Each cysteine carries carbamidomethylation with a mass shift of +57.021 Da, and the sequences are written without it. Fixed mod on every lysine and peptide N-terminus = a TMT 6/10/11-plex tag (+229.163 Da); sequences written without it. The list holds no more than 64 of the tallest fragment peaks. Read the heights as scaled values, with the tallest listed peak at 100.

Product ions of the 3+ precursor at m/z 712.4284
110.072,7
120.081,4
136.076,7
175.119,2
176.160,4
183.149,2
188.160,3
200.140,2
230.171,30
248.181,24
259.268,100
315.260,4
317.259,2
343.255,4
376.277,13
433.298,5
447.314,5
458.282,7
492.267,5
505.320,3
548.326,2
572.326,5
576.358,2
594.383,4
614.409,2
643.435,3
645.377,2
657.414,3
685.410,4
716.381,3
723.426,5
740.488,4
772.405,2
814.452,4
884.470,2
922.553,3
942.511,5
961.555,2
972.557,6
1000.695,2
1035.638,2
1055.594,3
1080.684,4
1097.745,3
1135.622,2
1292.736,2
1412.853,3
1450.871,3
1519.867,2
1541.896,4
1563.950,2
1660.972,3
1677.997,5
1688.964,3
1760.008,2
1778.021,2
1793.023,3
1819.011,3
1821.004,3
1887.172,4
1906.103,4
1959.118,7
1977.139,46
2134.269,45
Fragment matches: y1 (376.277) | y2 (447.314) | y3 (594.383) | y4 (723.426) | y5 (1080.684) | y8 (1450.871) | y9 (1563.950) | y10 (1677.997) | y11 (1793.023) | b1 (343.255) | b2 (458.282) | b3 (572.326) | b4 (685.410) | b5 (814.452) | b6 (942.511) | b7 (1055.594) | b8 (1412.853) | b9 (1541.896) | b10 (1688.964) | b11 (1760.008) | y10-17 (1660.972) | a1 (315.260) | a4 (657.414) | imm(F) (120.081) | cleaved tag (230.171)
Sequences that fit:
1) LDNIEQLKEFAK | confident, 99%
Calculated monoisotopic mass: 2134.2606 Da
Cleavages seen: 11 of 11
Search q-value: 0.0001
Source protein: Iron(3+)-hydroxamate-binding protein FhuD (fhuD, P37580)
Precursor neutral mass: 2134.263 Da

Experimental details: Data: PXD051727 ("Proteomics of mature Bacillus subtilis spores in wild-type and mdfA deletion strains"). Origin (species): Bacillus subtilis PY79. Sample conditions: strain: PY79; material: mature spores; extract: high pH reversed-phase peptide fraction; fraction: 5. Peptides were produced with trypsin as the protease. Analysis was carried out on Orbitrap Fusion.